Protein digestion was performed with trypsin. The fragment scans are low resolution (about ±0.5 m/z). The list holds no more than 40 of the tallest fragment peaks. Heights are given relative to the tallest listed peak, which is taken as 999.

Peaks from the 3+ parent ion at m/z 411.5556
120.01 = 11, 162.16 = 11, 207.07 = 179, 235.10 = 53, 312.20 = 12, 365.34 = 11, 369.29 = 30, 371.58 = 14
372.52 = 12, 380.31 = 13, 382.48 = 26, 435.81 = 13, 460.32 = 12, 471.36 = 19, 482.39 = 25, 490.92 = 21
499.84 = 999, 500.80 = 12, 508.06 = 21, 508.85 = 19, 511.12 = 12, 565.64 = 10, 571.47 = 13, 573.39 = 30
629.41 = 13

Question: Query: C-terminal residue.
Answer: Arginine, written R.

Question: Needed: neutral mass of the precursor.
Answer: Result 1231.645 Da; calc: (m/z − 1.00728) × 3.

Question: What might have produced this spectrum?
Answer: SFGAQIFIGHR, 99%

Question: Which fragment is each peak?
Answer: 207.07 is a2 | 235.10 is b2 | 369.29 is y3 | 482.39 is y4 | 499.84 is y9^2+ | 573.39 is y10^2+

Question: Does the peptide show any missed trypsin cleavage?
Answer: It has none.

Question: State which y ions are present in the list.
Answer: y3, y4, y9 and y10.

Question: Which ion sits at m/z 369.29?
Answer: You are looking at y3 at m/z 369.29, which corresponds to the last 3 residues (GHR), charge 1+.

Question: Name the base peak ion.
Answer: m/z 499.84 is due to y9^2+, that is, the last 9 residues (GAQIFIGHR), charge 2+.